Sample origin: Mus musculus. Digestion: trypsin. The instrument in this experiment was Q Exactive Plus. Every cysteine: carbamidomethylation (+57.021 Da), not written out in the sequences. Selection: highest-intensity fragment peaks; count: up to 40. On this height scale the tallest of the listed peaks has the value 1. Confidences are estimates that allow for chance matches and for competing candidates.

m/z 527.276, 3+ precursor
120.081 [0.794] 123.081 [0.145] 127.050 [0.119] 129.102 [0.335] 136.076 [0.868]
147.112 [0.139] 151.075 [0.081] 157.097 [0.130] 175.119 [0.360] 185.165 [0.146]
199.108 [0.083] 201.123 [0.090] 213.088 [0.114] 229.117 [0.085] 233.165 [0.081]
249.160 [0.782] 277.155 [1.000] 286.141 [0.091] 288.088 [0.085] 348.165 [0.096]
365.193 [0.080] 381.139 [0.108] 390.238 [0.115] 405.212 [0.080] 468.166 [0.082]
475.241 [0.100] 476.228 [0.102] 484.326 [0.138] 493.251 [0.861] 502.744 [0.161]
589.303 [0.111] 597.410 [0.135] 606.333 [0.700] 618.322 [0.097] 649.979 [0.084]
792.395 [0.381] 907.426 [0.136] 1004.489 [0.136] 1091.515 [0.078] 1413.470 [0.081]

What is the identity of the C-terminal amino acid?
R, arginine.

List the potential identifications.
LYLVSPDGEIQW[+3.9949]R
Chance of being right: 90%
Not ruled out: none found

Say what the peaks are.
277.16 b2
136.08 Imm-Y
493.25 y3
249.16 a2
606.33 y4
792.40 y6
175.12 y1
502.74 y8^2
907.43 y7
390.24 b3
213.09 internal PD
476.23 y3-NH3
475.24 y3-H2O
348.17 y2-NH3
365.19 y2
1091.52 y9

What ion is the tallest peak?
Identity of m/z 277.155: b2 - the first 2 residues (LY), charge 1+.

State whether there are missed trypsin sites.
No.

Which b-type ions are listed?
b2 and b3.